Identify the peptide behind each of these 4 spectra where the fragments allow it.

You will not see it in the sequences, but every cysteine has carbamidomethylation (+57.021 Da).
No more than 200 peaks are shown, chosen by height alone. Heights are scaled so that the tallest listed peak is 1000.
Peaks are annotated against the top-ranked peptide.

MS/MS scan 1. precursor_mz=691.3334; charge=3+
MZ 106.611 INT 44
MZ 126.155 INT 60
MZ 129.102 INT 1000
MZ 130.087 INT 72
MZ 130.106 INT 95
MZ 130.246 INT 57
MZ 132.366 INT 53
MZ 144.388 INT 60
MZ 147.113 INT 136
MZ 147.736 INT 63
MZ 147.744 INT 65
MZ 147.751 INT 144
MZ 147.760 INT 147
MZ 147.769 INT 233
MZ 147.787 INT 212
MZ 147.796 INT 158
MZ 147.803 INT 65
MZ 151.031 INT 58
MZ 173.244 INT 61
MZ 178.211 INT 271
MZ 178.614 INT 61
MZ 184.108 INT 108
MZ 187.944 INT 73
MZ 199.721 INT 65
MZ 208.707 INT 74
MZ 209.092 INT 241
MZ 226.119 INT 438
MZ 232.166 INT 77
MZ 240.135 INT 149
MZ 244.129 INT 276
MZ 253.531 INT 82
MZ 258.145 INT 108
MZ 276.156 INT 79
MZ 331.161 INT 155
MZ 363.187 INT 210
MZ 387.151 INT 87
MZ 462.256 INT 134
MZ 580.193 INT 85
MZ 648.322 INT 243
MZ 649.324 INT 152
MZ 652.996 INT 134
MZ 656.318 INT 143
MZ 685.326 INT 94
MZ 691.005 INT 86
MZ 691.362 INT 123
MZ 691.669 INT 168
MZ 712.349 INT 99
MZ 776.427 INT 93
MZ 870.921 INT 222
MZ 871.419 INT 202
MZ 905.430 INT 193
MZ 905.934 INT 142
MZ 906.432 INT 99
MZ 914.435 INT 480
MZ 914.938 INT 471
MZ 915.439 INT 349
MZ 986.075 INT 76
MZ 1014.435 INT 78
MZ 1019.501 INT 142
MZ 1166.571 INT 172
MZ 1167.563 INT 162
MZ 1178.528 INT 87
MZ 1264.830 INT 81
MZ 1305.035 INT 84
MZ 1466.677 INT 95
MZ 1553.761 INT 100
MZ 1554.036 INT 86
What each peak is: -
Top hit: no reliable match

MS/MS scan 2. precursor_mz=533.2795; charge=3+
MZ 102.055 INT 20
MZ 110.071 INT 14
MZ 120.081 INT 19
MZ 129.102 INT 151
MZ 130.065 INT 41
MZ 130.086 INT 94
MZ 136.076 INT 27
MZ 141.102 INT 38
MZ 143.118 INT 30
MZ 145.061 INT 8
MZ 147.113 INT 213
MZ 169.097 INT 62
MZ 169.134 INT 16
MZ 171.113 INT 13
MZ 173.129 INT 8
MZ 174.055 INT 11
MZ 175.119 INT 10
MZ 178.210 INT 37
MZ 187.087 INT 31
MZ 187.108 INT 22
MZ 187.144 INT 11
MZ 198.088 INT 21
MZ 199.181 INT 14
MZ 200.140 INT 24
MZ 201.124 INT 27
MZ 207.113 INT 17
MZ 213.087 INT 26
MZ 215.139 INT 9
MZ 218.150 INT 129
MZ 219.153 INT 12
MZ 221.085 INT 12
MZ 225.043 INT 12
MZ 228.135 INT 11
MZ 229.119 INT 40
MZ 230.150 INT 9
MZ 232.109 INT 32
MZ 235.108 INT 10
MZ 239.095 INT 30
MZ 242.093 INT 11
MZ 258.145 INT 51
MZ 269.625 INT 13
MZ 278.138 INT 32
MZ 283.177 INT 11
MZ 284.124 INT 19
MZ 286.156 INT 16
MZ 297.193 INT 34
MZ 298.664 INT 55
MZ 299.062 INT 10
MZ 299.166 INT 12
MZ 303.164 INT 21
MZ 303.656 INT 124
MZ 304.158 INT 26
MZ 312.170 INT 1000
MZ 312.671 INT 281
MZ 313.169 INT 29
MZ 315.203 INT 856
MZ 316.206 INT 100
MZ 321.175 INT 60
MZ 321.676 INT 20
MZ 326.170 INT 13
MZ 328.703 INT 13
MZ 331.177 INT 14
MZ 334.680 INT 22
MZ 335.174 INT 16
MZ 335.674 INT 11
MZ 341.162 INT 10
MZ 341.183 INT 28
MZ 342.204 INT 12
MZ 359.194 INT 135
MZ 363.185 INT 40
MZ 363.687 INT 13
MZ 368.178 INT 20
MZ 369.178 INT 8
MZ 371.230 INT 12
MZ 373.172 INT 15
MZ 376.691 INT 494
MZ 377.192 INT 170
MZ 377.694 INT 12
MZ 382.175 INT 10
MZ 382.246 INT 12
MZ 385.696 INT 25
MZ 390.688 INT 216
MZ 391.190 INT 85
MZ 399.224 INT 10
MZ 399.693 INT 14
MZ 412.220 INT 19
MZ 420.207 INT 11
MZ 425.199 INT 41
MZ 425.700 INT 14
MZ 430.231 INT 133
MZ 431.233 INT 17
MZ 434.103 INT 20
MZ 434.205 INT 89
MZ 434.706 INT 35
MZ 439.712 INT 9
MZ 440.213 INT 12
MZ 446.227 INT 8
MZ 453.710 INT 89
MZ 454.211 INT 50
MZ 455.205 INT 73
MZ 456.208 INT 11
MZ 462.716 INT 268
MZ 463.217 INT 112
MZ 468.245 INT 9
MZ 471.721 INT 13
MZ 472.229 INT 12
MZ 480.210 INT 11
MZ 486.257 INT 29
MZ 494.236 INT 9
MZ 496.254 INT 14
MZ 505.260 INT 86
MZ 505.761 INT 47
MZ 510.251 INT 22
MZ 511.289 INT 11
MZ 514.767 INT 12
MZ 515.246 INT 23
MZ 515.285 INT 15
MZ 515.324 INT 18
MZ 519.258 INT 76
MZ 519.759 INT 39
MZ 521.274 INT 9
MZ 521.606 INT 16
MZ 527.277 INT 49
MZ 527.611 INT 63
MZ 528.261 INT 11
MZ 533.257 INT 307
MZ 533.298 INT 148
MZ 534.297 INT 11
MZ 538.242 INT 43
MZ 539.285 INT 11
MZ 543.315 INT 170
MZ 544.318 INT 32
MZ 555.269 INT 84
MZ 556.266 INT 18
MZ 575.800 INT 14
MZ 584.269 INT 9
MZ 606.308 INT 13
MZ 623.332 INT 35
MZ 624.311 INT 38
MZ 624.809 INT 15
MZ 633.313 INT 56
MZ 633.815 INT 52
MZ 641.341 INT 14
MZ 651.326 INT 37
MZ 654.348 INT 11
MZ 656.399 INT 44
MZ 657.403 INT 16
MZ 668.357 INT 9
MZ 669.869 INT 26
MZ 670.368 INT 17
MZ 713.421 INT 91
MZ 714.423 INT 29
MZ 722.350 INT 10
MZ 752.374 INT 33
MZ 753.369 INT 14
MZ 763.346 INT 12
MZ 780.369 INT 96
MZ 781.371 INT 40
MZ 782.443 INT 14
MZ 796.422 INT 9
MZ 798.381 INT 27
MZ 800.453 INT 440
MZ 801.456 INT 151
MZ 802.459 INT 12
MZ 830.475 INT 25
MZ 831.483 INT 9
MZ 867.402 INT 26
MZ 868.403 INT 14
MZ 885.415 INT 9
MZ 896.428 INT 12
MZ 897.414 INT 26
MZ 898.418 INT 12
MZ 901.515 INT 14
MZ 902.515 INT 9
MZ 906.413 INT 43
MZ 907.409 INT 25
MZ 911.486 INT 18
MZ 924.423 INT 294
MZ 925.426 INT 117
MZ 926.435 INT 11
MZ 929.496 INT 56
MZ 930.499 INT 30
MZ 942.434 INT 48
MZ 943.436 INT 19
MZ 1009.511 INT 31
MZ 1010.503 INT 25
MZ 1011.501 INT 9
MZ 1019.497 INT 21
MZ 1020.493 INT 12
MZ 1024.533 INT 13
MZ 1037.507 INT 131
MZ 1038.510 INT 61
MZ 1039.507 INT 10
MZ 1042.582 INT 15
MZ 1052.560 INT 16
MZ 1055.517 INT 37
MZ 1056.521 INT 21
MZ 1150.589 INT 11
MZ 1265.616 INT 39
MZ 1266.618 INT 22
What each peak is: 315.203 is b3, 376.691 is y6-NH3(2+), 800.453 is y7-H3PO4, 147.113 is y1, 543.315 is y5-H3PO4, 377.192 is y6-NH3(2+)+i, 129.102 is y1-H2O, 801.456 is y7-H3PO4+i, 430.231 is y4-H3PO4, 316.206 is b3+i, 130.086 is y1-NH3, 527.611 is parent-NH3(3+), 169.097 is b2-H2O, 633.313 is y11-H2O(2+), 633.815 is y11-H2O(2+)+i, 527.277 is parent-H2O(3+), 1265.616 is y11-H2O, 297.193 is b3-H2O, 752.374 is y6-NH3, 544.318 is y5-H3PO4+i, 486.257 is int EKID, 1266.618 is y11-H2O+i, 187.108 is b2, 198.088 is y3-H2O(2+), 102.055 is Imm-E, 515.324 is b5, 431.233 is y4-H3PO4+i, 753.369 is y6-NH3+i, 377.694 is y6-NH3(2+)+2i, 802.459 is y7-H3PO4+2i, 371.230 is int EKI
Top hit: VSKLSANEKIDVS[Phospho]K
Confidence: 55%
Lower-ranked matches: VSKLS[Phospho]ANEKIDVSK (30%); VS[Phospho]KLSANEKIDVSK (15%)
Localization is not certain.

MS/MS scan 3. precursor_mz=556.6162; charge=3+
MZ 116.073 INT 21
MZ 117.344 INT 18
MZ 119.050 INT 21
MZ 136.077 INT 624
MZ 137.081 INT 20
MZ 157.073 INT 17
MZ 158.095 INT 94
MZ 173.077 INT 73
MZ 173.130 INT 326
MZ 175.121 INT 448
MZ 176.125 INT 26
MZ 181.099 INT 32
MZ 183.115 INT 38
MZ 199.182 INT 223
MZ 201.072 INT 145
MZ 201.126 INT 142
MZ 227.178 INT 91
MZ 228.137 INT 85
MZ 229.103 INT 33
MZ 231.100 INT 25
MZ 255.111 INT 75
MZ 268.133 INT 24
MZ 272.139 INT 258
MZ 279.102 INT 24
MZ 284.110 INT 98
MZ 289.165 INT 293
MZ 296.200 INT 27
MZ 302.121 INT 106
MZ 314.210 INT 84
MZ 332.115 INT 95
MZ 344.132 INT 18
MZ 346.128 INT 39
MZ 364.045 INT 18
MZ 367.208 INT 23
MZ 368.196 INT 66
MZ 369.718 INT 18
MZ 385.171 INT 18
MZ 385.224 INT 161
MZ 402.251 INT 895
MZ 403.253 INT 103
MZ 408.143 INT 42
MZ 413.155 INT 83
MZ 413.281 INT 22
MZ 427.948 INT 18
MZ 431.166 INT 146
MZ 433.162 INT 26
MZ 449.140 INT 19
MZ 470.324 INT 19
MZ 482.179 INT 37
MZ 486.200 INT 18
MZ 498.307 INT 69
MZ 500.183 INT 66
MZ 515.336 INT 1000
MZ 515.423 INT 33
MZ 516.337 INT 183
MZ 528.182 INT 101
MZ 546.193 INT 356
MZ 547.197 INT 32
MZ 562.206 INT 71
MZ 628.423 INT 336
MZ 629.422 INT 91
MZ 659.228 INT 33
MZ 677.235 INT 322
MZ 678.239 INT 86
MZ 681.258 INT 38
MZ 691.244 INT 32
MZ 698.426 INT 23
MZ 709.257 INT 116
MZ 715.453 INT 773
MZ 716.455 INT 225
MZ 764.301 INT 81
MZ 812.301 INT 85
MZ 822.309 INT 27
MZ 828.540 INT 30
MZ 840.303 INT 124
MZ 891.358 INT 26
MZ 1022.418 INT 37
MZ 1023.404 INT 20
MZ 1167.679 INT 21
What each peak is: -
Top hit: unidentified

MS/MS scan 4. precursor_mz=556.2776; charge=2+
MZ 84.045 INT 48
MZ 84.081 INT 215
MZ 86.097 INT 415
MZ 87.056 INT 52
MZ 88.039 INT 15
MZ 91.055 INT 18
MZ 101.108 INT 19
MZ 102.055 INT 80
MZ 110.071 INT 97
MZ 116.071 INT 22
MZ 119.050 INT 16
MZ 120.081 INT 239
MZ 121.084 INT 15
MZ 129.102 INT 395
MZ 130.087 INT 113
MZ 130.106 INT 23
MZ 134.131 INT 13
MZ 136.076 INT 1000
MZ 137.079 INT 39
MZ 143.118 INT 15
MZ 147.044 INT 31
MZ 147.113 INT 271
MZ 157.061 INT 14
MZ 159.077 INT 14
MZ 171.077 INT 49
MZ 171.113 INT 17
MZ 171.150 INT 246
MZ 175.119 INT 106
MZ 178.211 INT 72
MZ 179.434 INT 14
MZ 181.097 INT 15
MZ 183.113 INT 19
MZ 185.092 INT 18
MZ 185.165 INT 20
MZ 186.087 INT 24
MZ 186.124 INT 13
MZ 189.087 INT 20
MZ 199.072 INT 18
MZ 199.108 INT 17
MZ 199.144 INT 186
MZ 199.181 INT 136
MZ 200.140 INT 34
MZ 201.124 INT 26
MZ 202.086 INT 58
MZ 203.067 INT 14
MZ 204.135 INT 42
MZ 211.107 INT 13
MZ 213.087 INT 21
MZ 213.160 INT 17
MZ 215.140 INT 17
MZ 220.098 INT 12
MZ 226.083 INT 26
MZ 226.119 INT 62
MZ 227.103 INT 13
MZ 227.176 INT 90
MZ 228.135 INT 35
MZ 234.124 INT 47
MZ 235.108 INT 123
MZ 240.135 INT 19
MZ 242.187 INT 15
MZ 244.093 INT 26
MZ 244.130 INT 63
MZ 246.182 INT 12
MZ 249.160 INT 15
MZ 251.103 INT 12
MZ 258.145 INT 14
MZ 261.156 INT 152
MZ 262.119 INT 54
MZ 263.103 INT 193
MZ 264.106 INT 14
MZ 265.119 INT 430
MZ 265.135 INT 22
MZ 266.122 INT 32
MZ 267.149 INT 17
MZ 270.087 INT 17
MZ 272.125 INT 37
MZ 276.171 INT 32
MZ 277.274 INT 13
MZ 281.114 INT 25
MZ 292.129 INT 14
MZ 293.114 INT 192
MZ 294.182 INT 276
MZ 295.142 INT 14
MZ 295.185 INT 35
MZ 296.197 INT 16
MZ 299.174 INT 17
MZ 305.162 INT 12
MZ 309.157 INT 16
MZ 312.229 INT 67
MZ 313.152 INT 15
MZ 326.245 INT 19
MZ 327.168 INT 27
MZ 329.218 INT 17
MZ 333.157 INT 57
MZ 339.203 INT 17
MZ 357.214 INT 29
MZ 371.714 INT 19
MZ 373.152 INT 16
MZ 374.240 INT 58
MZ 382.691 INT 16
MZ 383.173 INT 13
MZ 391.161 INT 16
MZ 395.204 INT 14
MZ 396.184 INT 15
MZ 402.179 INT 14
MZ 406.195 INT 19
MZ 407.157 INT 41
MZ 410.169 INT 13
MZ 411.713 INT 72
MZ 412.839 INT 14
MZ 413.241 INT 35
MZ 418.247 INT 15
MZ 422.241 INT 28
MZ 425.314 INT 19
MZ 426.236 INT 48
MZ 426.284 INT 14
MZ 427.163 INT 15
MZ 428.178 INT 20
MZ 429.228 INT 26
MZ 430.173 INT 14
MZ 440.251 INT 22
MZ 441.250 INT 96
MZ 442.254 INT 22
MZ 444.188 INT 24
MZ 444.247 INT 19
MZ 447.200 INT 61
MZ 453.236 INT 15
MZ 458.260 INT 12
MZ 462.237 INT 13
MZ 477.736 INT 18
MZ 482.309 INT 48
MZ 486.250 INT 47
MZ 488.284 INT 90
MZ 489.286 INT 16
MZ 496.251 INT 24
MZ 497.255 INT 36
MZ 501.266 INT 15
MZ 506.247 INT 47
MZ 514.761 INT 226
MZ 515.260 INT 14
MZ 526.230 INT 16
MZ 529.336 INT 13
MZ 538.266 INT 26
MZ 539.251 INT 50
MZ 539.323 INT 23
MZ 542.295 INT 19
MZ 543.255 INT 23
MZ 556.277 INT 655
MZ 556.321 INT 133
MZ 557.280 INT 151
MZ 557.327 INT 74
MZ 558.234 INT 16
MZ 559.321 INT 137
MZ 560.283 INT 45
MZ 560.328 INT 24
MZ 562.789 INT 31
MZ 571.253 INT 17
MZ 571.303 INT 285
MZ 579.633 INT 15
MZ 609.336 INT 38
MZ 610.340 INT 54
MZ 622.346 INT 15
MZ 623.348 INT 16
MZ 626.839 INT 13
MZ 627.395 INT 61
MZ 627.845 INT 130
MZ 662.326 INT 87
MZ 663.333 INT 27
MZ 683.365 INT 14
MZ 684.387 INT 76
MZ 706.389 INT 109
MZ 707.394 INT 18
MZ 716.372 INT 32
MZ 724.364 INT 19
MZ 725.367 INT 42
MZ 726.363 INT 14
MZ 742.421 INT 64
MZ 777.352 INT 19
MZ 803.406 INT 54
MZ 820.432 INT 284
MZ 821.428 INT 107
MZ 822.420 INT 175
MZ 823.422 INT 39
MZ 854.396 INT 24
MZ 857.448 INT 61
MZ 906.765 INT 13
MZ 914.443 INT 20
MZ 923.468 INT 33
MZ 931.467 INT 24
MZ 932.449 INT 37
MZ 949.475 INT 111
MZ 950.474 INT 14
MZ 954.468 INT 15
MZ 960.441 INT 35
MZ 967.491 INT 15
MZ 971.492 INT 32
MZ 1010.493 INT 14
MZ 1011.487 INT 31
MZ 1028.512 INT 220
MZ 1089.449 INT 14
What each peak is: -
Top hit: no confident match

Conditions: Sample organism: Borreliella burgdorferi. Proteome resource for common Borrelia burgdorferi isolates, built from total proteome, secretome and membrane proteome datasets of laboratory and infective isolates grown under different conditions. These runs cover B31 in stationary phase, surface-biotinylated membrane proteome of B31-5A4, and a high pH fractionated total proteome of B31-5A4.